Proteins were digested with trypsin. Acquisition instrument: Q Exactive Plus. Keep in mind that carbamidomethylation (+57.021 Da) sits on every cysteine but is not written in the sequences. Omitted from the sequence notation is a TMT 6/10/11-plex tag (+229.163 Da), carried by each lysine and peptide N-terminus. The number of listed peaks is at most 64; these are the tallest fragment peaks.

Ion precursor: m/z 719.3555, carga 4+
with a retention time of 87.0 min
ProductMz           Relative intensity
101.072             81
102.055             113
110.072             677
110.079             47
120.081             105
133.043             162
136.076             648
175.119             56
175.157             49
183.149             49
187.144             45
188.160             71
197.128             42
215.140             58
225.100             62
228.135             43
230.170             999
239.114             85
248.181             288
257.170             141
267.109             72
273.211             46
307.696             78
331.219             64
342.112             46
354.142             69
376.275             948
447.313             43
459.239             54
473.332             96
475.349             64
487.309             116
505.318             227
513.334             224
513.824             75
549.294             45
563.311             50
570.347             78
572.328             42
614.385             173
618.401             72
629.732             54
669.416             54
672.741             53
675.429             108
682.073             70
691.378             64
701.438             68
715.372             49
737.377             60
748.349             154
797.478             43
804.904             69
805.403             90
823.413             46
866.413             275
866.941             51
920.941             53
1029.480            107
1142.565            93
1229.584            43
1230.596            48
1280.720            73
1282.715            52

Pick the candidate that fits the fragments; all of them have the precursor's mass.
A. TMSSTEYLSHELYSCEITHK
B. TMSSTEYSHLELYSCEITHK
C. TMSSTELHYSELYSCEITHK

Option A: TMSSTEYLSHELYSCEITHK. Matched b and y fragment ions: 16 for A, 12 for B and 11 for C.

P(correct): 99%
Peak identities: 376.275: y1; 513.334: y2; 257.170: y2++; 614.385: y3; 307.696: y3++; 823.413: y11++; 866.941: y12++; 331.219: b1; 549.294: b3; 737.377: b5; 866.413: b6; 1029.480: b7; 1142.565: b8; 1229.584: b9; 748.349: b11++; 804.904: b12++; 920.941: b14-H2O++; 187.144: int IT-CO; 197.128: int IT-H2O; 215.140: int IT; 225.100: int SH; 239.114: int TH; 267.109: int HE; 354.142: int SHE; 102.055: E immonium; 110.072: H immonium; 133.043: C(cam) immonium; 136.076: Y immonium; 230.170: tag ion; 805.403: b12++ iso1; 1230.596: b9 iso1